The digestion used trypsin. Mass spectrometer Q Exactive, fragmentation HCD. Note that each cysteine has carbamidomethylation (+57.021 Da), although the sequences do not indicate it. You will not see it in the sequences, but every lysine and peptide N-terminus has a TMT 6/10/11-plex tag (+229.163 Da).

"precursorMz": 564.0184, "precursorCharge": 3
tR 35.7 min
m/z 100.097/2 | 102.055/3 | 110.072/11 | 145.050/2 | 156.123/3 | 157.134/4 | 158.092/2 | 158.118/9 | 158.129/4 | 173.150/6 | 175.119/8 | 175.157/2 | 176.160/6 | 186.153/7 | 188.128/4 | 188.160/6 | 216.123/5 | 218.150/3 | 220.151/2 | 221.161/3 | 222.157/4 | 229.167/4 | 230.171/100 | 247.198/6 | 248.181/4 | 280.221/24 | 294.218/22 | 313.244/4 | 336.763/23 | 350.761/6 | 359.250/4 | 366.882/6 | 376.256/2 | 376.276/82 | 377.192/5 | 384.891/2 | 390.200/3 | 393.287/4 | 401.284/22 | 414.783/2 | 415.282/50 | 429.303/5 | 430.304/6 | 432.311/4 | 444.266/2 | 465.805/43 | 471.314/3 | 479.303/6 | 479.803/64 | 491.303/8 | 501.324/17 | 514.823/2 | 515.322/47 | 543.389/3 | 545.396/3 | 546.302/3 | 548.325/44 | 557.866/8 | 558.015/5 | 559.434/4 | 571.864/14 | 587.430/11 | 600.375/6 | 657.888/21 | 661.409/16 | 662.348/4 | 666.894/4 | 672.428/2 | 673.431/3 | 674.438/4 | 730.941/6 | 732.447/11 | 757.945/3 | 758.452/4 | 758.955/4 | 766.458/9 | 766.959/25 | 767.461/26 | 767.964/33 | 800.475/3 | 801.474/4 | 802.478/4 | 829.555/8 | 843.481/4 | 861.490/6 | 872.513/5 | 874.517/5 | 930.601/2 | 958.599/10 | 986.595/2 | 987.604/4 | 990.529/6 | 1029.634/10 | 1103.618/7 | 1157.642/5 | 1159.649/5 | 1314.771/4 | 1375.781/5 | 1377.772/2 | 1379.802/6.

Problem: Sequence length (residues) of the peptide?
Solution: 8 residues.

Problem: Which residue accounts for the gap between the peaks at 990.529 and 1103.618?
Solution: gap=113.089; residue=leucine or isoleucine (L/I); residue mass=113.084

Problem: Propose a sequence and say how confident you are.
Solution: {"KLEEAERK": "very likely"}

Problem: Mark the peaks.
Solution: y1 376.276; y4 732.447; y5 861.490; y6 990.529; y7 1103.618; b1 587.430; b1^2 294.218; b2^2 350.761; b3 829.555; b3^2 415.282; b4 958.599; b4^2 479.803; b5 1029.634; b5^2 515.322; b7 1314.771; b7^2 657.888; y1-17 359.250; y5-18 843.481; a1 559.434; a4 930.601; precursor-18^3 558.015; imm E 102.055; tag ion 230.171

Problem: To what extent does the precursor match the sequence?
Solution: The calculated m/z is 564.0204, so the error is -3.5 ppm.

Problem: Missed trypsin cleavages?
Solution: 2 altogether: after K1 and R7.

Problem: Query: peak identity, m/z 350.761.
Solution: The signal at m/z 350.761 is annotated b2^2: the first 2 residues (KL), charge 2+.

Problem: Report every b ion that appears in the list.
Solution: b1, b2, b3, b4, b5 and b7.